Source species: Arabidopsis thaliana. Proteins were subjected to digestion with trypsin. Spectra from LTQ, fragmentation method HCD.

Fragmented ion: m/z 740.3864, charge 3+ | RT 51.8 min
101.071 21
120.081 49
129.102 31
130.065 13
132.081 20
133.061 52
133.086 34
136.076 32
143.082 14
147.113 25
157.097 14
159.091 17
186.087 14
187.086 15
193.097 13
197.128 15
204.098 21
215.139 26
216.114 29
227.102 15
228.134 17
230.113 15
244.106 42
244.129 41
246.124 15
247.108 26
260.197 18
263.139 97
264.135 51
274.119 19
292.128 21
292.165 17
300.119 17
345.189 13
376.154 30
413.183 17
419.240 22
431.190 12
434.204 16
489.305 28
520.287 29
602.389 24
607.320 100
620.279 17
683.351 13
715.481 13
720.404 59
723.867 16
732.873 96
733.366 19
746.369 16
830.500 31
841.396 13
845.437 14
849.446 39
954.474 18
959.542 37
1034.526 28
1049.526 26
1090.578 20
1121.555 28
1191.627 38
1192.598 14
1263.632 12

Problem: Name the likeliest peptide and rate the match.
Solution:
  GWGTSVIVGVAASGQEISTRPF | high

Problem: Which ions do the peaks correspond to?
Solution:
263.139	y2+
419.240	y3+
520.287	y4+
607.320	y5+
720.404	y6+
849.446	y7+
1034.526	y9+
1121.555	y10+
1192.598	y11+
1263.632	y12+
244.106	b2+
683.351	b7-H2O+
216.114	a2+
228.134	internal GVA
230.113	internal AAS
345.189	internal STR
101.071	imm(Q)
120.081	imm(F)
159.091	imm(W)

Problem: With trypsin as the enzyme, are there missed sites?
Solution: The peptide contains none.

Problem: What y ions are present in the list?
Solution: y2, y3, y4, y5, y6, y7, y9, y10, y11 and y12.